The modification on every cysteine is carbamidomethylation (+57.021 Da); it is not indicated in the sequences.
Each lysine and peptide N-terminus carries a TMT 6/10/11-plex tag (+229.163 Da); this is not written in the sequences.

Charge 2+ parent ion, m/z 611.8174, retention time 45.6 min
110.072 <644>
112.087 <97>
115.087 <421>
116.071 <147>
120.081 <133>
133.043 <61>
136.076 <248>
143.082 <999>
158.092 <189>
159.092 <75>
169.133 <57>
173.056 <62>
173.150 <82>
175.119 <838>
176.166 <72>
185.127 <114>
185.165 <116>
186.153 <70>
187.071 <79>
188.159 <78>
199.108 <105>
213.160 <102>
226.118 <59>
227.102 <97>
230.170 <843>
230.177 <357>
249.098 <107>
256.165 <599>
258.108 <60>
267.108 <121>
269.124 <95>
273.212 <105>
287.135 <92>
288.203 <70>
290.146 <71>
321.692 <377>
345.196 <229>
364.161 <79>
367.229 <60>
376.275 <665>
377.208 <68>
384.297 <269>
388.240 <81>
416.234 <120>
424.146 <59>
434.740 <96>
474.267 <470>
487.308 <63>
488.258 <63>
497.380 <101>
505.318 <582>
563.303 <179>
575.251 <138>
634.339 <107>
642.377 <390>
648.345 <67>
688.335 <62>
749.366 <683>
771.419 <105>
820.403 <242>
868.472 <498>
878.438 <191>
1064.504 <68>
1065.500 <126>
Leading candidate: DAFADAVQ[Deamidated]R - 0.99
Mods: deamidation on Q8; Precursor error: +0.8 ppm; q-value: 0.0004; From protein: Far upstream element-binding protein 2 (KHSRP, Q92945); Species: Homo sapiens; Observed mass: 1221.620 Da; Order not shown by the fragments: V7-Q8
Assignments: y1 175.119 | y4 474.267 | y8 878.438 | b1 345.196 | b2 416.234 | b3 563.303 | b4 634.339 | b5 749.366 | b6 820.403 | y1-NH3 158.092 | y2-NH3 287.135 | a2 388.240 | int ADA 258.108 | Imm-R-NH3 112.087 | Imm-F 120.081 | cleaved tag 230.170

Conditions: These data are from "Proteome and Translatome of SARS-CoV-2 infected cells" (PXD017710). Origin (species): Homo sapiens. Sample details: run type: fraction series; material: cells; fraction: 1. Proteins were digested with trypsin. The instrument was Q Exactive HF, and the fragmentation method was HCD.